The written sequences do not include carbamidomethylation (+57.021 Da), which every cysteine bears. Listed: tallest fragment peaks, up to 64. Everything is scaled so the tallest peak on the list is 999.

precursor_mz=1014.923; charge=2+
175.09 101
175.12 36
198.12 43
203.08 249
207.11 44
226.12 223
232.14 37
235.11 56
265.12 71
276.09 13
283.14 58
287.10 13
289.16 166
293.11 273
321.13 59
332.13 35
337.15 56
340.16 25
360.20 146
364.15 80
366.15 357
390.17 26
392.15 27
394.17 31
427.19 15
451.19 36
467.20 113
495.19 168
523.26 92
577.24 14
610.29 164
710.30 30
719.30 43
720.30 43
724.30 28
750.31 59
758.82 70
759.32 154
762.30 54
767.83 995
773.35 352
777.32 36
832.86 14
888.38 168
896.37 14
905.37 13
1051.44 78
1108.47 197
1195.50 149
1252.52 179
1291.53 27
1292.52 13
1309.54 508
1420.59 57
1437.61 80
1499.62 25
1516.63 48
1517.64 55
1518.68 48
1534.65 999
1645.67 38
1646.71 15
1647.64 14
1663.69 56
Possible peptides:
1. MAYEPQGGSGYDYSYAGGR, probability 99%
Formula: C88H121N23O31S
Share of listed intensity explained: 90%
Cleavages seen: 17 of 18
Protein: Heterogeneous nuclear ribonucleoprotein K (HNRNPK, P61978)
Residues: 359-377
Organism: Homo sapiens
Neutral mass: 2027.831 Da
Fragment matches: 175.12 -> y1 | 232.14 -> y2 | 289.16 -> y3 | 360.20 -> y4 | 523.26 -> y5 | 610.29 -> y6 | 773.35 -> y7 | 888.38 -> y8 | 1051.44 -> y9 | 1108.47 -> y10 | 1195.50 -> y11 | 1252.52 -> y12 | 1309.54 -> y13 | 1437.61 -> y14 | 719.30 -> y14^2 | 1534.65 -> y15 | 767.83 -> y15^2 | 1663.69 -> y16 | 203.08 -> b2 | 366.15 -> b3 | 495.19 -> b4 | 720.30 -> b6 | 777.32 -> b7 | 1291.53 -> y13-H2O | 1292.52 -> y13-NH3 | 710.30 -> y14-H2O^2 | 1516.63 -> y15-H2O | 1517.64 -> y15-NH3 | 758.82 -> y15-H2O^2 | 1645.67 -> y16-H2O | 905.37 -> y17-NH3^2 | 175.09 -> a2 | 467.20 -> a4 | 198.12 -> int(PQ-CO) | 207.11 -> int(AY-CO) | 226.12 -> int(PQ) | 235.11 -> int(AY) | 265.12 -> int(YE-CO) | 283.14 -> int(PQG) | 293.11 -> int(YE) | 340.16 -> int(PQGG) | 364.15 -> int(AYE) | 390.17 -> int(YEP) | 427.19 -> int(PQGGS)

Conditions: Biological source: Homo sapiens. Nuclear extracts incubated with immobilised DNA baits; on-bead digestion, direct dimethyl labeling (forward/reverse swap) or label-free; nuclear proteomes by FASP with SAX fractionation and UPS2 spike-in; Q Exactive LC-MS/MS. Sample details: strain: K562; treatment: none (nuclear proteome); extract: nuclear extract, FASP digest; method: label-free, SAX fractionation; fraction: SAX pH 4. Spectra were acquired by HCD fragmentation.